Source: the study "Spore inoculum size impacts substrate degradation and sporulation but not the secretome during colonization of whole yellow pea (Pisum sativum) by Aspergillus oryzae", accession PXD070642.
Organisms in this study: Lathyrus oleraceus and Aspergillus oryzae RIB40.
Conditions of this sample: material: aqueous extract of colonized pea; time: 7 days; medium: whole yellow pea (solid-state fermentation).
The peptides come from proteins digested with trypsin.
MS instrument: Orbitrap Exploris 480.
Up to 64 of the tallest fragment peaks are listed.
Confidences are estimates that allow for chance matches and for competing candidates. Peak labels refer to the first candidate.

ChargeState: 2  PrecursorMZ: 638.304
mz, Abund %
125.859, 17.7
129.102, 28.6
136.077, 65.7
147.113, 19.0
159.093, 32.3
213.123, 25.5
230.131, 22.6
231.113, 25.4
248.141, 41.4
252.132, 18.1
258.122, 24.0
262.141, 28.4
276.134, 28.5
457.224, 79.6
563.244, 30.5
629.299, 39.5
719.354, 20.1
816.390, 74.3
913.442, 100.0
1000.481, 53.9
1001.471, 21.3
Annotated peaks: 147.113 (y1 +K) | 262.141 (y2 +D) | 563.244 (y4 +WD) | 816.390 (y7 +PGV) | 913.442 (y8 +P) | 457.224 (y8^2+) | 1000.481 (y9 +S) | 276.134 (b2 +QF) | 129.102 (y1-H2O) | 258.122 (b2-H2O) | 248.141 (a2) | 629.299 (parent-H2O^2+) | 252.132 (internal PPG) | 159.093 (immonium W)
Proposed sequence: QFSPPGVWDDK
Est. probability: 99%
Mods: none
Elemental formula: C59H82N14O18
Bond coverage: 6 of 10
Residues whose order the peaks leave open: Q1-F2, P5-V7, W8-D9